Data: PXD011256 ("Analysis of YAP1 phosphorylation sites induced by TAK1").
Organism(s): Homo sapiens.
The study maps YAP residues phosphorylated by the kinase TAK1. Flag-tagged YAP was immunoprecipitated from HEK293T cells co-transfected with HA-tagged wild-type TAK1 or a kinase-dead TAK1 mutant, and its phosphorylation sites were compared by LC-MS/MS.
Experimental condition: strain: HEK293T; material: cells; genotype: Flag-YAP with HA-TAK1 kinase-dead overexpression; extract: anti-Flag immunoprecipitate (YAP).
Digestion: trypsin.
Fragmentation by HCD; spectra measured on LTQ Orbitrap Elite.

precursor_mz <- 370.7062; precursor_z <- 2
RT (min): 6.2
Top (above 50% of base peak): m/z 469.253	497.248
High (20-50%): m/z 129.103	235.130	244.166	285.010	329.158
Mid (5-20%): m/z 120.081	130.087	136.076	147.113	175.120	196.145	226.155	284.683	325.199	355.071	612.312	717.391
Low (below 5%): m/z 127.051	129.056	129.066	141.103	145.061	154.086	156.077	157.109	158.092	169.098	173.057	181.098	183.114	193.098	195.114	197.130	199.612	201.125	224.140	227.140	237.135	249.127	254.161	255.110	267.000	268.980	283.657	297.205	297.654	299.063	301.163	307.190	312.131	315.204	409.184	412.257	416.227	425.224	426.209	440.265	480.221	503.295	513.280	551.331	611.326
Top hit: GDRPAPK [98%]
PTMs: none
Precursor error: +0.2 ppm
Backbone bonds with an ion: 5 of 6
Observed mass: 739.398 Da
Identified fragments: 147.113 y1, 244.166 y2, 315.204 y3, 412.257 y4, 284.683 y5^2+, 173.057 b2, 329.158 b3, 426.209 b4, 497.248 b5, 249.127 b5^2+, 297.654 b6^2+, 129.103 y1-H2O, 130.087 y1-NH3, 226.155 y2-H2O, 227.140 y2-NH3, 551.331 y5-NH3, 312.131 b3-NH3, 409.184 b4-NH3, 480.221 b5-NH3, 145.061 a2, 301.163 a3, 469.253 a5, 325.199 int(RPA)